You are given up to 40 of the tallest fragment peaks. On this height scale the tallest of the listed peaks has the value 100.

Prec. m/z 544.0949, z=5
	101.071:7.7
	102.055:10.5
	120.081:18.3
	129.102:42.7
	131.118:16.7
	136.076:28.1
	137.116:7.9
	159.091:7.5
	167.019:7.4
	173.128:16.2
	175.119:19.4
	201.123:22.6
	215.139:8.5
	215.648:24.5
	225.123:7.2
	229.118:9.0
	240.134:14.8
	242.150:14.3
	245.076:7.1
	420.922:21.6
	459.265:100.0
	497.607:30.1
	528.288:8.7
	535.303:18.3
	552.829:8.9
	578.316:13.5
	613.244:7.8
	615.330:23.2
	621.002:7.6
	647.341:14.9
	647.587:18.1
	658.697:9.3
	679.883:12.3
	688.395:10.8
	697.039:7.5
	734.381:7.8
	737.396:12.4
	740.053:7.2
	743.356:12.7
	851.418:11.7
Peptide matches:
1) LQEKEDLQELN[+0.9840]DRLAVYIDRVR - fair
2) LQEKEDLQ[+0.9840]ELNDRLAVYIDRVR - speculative
3) LQEKEDLQELNDRLAVYIDRVR selected as M+1 - speculative
From protein: Prelamin-A/C (LMNA, P02545)
Species: Homo sapiens
Precursor neutral mass: 2715.438 Da
Peak annotations, taking the likeliest candidate:
	101.071:7.7 "immonium Q"
	102.055:10.5 "immonium E"
	120.081:18.3 "none"
	129.102:42.7 "none"
	131.118:16.7 "none"
	136.076:28.1 "immonium Y"
	137.116:7.9 "none"
	159.091:7.5 "none"
	167.019:7.4 "none"
	173.128:16.2 "none"
	175.119:19.4 "y1+"
	201.123:22.6 "int DL-CO"
	215.139:8.5 "none"
	215.648:24.5 "y3++"
	225.123:7.2 "b2-NH3+"
	229.118:9.0 "int DL"
	240.134:14.8 "none"
	242.150:14.3 "b2+"
	245.076:7.1 "int ED"
	420.922:21.6 "y10+++"
	459.265:100.0 "y11+++"
	497.607:30.1 "y12+++"
	528.288:8.7 "y4-NH3+"
	535.303:18.3 "y13+++"
	552.829:8.9 "y9++"
	578.316:13.5 "y14+++"
	613.244:7.8 "none"
	615.330:23.2 "none"
	621.002:7.6 "y15+++"
	647.341:14.9 "none"
	647.587:18.1 "none"
	658.697:9.3 "y16+++"
	679.883:12.3 "y11-NH3++"
	688.395:10.8 "y11++"
	697.039:7.5 "y17+++"
	734.381:7.8 "none"
	737.396:12.4 "y12-NH3++"
	740.053:7.2 "y18+++"
	743.356:12.7 "b6+"
	851.418:11.7 "none"

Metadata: Biological source: Homo sapiens. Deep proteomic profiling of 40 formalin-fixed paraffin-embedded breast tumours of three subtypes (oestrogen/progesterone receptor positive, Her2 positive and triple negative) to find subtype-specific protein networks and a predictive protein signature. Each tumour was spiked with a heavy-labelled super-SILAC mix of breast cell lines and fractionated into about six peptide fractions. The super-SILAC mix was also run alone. Conditions of this sample: material: breast tumour tissue (FFPE) spiked with super-SILAC mix. Protein cleavage by trypsin. Peptides were fragmented with HCD.